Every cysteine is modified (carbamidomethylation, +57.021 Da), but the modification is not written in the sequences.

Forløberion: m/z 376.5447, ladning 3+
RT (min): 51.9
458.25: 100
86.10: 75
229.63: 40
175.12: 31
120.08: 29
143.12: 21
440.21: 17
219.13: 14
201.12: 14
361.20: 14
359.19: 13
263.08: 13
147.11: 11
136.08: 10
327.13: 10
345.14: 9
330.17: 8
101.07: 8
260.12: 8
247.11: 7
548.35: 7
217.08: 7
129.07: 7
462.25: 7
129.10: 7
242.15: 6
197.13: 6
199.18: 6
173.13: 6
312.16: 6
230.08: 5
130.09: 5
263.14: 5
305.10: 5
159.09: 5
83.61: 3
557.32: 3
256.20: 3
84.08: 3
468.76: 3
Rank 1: GAISEIVPWR
Conf.: confident
Modifications: none
Formula: C52H82N14O14
Monoisotopic mass: 1126.6135 Da
Precursor mass error: -1.1 ppm
Matched intensity: 63%
Bonds covered: 6 of 9
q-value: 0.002
Protein's organism: Psylliodes chrysocephalus
Neutral mass: 1126.612 Da
Order not shown by the fragments: G1-A2, S4-I6
Assigned peaks: {"86.10": "L/I immonium", "101.07": "a(2)", "129.07": "b(2)", "159.09": "W immonium", "173.13": "int(IS-CO)", "175.12": "y(1)", "197.13": "int(VP)", "201.12": "int(IS)", "217.08": "int(SE)", "229.63": "y(3) 2+", "242.15": "b(3)", "312.16": "int(ISE-H2O)", "330.17": "int(ISE)", "361.20": "y(2)", "440.21": "b(5)-H2O", "458.25": "y(3)", "557.32": "y(4)"}

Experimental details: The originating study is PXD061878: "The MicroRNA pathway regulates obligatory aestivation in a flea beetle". The material is from Psylliodes chrysocephalus. Conditions of this sample: material: whole body, adult females (pool of 4). Digestion was done with trypsin. Instrument = Q Exactive; fragmentation = HCD.